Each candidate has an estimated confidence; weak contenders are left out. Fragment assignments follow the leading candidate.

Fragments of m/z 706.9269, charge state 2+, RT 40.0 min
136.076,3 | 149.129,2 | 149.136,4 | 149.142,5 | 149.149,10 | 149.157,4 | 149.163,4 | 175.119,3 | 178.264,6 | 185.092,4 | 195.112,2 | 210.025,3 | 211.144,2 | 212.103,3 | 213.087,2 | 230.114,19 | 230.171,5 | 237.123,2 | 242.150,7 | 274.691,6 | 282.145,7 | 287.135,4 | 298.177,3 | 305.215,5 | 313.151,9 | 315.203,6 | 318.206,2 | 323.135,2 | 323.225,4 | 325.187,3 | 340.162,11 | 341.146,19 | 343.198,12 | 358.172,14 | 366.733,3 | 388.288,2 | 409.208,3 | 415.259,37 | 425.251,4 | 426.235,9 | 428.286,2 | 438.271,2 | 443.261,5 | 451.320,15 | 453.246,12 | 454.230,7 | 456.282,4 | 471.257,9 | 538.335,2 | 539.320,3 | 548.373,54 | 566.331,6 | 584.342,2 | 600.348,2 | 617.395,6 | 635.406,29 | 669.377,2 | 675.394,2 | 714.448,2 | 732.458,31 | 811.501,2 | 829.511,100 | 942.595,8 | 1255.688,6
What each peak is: 185.092 [internal-PS] | 195.112 [internal-PP] | 211.144 [internal-LP] | 212.103 [b2-18] | 213.087 [b2-17] | 230.114 [b2] | 242.150 [internal-GAI] | 282.145 [internal-PPS] | 287.135 [b3] | 305.215 [tag ion] | 340.162 [b4-18] | 341.146 [b4-17] | 343.198 [internal-TGAI] | 358.172 [b4] | 415.259 [y5^2+] | 443.261 [a5] | 451.320 [y1] | 453.246 [b5-18] | 454.230 [b5-17] | 471.257 [b5] | 548.373 [y2] | 566.331 [b6-18] | 584.342 [b6] | 617.395 [y3-18] | 635.406 [y3] | 714.448 [y4-18] | 732.458 [y4] | 811.501 [y5-18] | 829.511 [y5] | 942.595 [y6]
Assignment: QTGAILPPSPK[+304.2071]
How sure: very high
PTMs: a TMTpro tag on K11; Mass error: +2.3 ppm; Precursor neutral mass: 1411.839 Da; Order not fixed by the main ion series: Q1-T2

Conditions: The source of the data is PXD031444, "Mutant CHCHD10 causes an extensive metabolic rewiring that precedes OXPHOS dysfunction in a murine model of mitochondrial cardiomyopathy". Species of origin: Mus musculus. Conditions of this sample: material: heart. Proteins were digested with trypsin. Note that the data were acquired on Orbitrap Fusion Lumos with HCD fragmentation.